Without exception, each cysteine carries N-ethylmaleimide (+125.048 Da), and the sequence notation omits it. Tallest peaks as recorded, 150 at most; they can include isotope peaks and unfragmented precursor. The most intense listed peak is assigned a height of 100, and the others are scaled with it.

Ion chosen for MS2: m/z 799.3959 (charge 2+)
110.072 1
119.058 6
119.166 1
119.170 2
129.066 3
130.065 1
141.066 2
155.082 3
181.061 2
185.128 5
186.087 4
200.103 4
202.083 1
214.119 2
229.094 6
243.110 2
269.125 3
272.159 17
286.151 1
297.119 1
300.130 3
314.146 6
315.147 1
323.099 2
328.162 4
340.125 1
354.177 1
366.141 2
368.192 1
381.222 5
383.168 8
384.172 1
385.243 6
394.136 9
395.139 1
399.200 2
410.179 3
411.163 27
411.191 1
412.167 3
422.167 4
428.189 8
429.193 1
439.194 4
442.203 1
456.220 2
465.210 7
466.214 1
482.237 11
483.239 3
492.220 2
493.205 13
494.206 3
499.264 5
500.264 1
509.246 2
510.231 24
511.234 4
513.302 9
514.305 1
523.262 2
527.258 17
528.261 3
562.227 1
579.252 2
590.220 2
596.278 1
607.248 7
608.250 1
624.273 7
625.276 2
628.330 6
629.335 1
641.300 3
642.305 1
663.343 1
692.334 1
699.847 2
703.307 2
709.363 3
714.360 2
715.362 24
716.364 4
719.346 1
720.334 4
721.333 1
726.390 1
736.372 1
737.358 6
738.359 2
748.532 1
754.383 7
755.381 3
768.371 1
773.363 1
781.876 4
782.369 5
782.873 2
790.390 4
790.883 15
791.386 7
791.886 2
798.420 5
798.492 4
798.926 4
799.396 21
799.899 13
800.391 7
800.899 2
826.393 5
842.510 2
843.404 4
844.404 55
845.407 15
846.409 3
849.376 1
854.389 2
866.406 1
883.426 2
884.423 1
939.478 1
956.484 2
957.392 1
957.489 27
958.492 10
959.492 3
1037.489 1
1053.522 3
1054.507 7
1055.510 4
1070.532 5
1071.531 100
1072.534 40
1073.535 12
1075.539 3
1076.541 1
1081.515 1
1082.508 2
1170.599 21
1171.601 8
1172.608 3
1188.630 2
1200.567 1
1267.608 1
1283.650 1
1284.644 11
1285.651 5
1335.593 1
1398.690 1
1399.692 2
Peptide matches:
* AGANNVNIESDQISR(+10.01), probability 99%
PTMs: a heavy SILAC label on R15
Monoisotopic mass: 1596.7731 Da
Intensity explained: 76%
Backbone bonds with an ion: 13 of 14
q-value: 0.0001
Observed mass: 1596.777 Da
Order taken from the database: A1-G2
Ion assignments: 129.066 (b2), 185.128 (y1), 186.087 (int(AN)), 200.103 (b3), 214.119 (int(NV)), 229.094 (int(NN)), 243.110 (int(GAN)), 272.159 (y2), 286.151 (a4), 297.119 (b4-17), 300.130 (int(ANN)), 314.146 (b4), 315.147 (b4 isotope), 328.162 (int(NNV)), 385.243 (y3), 399.200 (int(ANNV)), 410.179 (b5-18), 411.163 (b5-17), 412.167 (b5-17 isotope), 428.189 (b5), 429.193 (b5 isotope), 442.203 (int(NNVN)), 499.264 (a6), 500.264 (a6 isotope), 509.246 (b6-18), 510.231 (b6-17), 511.234 (b6-17 isotope), 513.302 (y4), 514.305 (y4 isotope), 527.258 (b6), 528.261 (b6 isotope), 624.273 (b7-17), 625.276 (b7-17 isotope), 628.330 (y5), 629.335 (y5 isotope), 641.300 (b7), 642.305 (b7 isotope), 699.847 (y12^2), 715.362 (y6), 716.364 (y6 isotope), 726.390 (a8), 736.372 (b8-18), 737.358 (b8-17), 738.359 (b8-17 isotope), 754.383 (b8), 755.381 (b8 isotope), 790.390 (precursor-18^2), 790.883 (precursor-17^2), 791.386 (precursor-17^2 isotope), 791.886 (precursor-17^2 2nd isotope), 799.396 (precursor^2), 799.899 (precursor^2 isotope), 826.393 (y7-18), 844.404 (y7), 845.407 (y7 isotope), 846.409 (y7 2nd isotope), 866.406 (b9-17), 883.426 (b9), 884.423 (b9 isotope), 939.478 (y8-18), 957.489 (y8), 958.492 (y8 isotope), 959.492 (y8 2nd isotope), 1053.522 (y9-18), 1054.507 (y9-17), 1055.510 (y9-17 isotope), 1071.531 (y9), 1072.534 (y9 isotope), 1073.535 (y9 2nd isotope), 1170.599 (y10), 1171.601 (y10 isotope), 1172.608 (y10 2nd isotope), 1267.608 (y11-17), 1284.644 (y11), 1285.651 (y11 isotope), 1398.690 (y12), 1399.692 (y12 isotope)

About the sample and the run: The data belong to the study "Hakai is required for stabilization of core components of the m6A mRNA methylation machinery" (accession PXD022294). Species sampled: Drosophila melanogaster. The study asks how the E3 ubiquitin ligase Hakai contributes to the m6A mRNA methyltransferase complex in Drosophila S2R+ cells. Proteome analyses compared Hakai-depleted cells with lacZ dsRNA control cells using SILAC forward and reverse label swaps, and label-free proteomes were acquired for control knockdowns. Sample conditions: strain: S2R+; material: cells; silac mix: Hakai knockdown (heavy) vs lacZ control knockdown (light), forward. Digestion was done with trypsin. These are HCD spectra acquired on Q Exactive Plus.